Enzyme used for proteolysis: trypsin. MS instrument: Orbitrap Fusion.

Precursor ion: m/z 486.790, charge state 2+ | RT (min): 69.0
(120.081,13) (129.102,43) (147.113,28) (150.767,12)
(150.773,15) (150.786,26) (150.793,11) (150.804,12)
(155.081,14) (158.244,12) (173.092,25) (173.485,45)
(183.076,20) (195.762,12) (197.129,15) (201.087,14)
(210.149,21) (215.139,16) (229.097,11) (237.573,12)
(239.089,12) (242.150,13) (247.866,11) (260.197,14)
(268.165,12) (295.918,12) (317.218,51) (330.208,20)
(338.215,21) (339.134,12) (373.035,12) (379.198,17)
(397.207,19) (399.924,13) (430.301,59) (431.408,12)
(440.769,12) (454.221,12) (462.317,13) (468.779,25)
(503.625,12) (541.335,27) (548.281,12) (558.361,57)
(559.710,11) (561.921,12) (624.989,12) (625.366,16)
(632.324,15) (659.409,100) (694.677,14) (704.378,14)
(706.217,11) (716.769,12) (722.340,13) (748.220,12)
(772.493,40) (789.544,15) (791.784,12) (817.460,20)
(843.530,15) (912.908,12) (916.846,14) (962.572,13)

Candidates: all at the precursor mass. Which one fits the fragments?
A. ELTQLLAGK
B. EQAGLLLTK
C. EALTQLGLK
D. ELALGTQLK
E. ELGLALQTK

The answer is C, EALTQLGLK. Matched ions (b and y): 2 for A, 2 for B, 10 for C, 5 for D and 2 for E.

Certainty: 99%
Annotation: {"y1": 147.113, "y2": 260.197, "y3": 317.218, "y4": 430.301, "y5": 558.361, "y6": 659.409, "y6++": 330.208, "y7": 772.493, "y8": 843.530, "b2": 201.087, "y1-H2O": 129.102, "y5-NH3": 541.335, "b2-H2O": 183.076, "b4-H2O": 397.207, "a2": 173.092}